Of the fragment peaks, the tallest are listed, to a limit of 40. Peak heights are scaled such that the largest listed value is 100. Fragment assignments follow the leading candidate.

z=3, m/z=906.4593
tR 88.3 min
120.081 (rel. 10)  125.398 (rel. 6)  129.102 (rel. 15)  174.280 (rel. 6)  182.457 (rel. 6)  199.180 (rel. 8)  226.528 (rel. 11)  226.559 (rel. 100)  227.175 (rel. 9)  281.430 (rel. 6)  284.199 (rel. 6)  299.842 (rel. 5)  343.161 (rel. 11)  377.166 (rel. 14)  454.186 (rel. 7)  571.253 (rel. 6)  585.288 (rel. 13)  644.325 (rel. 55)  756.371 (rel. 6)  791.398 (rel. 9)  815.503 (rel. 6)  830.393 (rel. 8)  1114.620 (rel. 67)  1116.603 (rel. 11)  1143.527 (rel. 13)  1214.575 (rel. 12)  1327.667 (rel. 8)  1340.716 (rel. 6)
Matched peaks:
y3 377.166
y6 644.325
y8 830.393
y11 1143.527
y12 1214.575
y13 1327.667
b2 227.175
a2 199.180
internal-LAV 284.199
Ranking:
* LLSYLGDLAVNGSSIAGQQGEPGLKDD | high, 90%
PTMs: none
Precursor error: +0.2 ppm
Share of listed intensity explained: 30%
Backbone bonds with an ion: 7 of 26
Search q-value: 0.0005
Precursor neutral mass: 2716.356 Da

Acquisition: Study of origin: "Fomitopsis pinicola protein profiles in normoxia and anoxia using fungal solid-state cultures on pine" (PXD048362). The sample derives from Fomitopsis pinicola. The protease used was trypsin. MS used: Orbitrap Exploris 480.